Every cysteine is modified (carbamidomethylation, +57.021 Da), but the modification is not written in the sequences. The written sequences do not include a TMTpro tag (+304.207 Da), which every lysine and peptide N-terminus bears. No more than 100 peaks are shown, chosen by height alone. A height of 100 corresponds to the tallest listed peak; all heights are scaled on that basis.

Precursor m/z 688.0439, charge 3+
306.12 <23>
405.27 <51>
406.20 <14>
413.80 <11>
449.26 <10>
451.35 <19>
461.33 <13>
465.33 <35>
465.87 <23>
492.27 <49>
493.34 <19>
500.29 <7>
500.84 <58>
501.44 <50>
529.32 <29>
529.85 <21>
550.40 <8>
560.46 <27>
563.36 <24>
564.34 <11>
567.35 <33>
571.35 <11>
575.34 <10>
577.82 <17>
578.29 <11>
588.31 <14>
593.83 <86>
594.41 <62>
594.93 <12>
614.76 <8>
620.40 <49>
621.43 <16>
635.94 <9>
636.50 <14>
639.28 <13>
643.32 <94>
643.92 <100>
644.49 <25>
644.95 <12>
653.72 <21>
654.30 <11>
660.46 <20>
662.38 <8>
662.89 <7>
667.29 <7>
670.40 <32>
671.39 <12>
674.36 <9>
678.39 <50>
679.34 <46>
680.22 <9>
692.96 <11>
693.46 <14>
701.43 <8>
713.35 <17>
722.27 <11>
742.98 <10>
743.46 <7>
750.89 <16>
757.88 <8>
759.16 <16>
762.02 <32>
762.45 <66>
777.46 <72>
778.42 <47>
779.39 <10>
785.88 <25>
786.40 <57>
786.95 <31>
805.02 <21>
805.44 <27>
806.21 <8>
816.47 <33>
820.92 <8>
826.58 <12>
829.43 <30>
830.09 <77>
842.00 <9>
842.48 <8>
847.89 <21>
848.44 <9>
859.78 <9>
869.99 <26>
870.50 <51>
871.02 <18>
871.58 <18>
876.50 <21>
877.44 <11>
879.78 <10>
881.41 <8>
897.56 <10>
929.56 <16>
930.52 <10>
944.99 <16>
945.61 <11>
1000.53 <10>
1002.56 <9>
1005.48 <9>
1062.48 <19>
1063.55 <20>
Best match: ESVPVLAGEVVDASVMR (0.99)
Mods: only the fixed ones
Theoretical neutral mass: 2061.1101 Da
Mass error: -0.1 ppm
Source protein: Isocitrate dehydrogenase [NADP] (KY5_1371c, A0A291Q3V9)
Neutral mass: 2061.110 Da
Stretches of unproven order: E1-V3, P4-V5, M16-R17
Assigned peaks:
b10++: 643.32
b9++: 593.83
y7+: 777.46
b13++: 786.40
y3+: 405.27
y6+: 678.39
b3+: 620.40
y4+: 492.27
y7+ M+1: 778.42
b5+: 816.47
y11++: 567.35
b14++: 829.43
b8++: 529.32
y5+: 563.36
y2+: 306.12
y8+: 876.50
y10+: 1062.48
b6+: 929.56
b3+ M+1: 621.43
y3+ M+1: 406.20
y8+ M+1: 877.44
y5+ M+1: 564.34
b11++: 692.96
b6+ M+1: 930.52
y9+: 1005.48

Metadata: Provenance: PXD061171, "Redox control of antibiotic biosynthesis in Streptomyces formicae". The sample was prepared from Streptomyces formicae. Sample details: material: whole-cell biomass; medium: SFM agar; time: 5 days growth. The proteins were cleaved with trypsin. Note that the data were acquired on Orbitrap Eclipse with CID fragmentation. MS2 resolution: low (0.5 m/z tolerance).